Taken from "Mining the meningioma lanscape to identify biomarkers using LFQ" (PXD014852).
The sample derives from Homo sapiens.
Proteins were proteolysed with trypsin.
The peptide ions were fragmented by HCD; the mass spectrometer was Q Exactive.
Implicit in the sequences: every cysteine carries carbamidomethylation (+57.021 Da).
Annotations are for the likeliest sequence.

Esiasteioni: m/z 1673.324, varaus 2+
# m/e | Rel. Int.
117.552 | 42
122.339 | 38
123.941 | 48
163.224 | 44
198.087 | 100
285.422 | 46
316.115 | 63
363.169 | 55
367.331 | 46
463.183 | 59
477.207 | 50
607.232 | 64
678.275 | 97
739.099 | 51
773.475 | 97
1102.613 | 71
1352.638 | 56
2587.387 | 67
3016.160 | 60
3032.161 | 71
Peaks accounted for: y6 773.475, b3 363.169, b5 607.232, b6 678.275, b2-H2O 198.087, DEA internal 316.115, AFDE internal 463.183
Leading candidate: [+43.0058]-TAFDEAIAELDTLSEESYKDSTLIMQLLR
Estimated probability: 0.40
Also possible: other [0.60]
Neutral mass: 3344.633 Da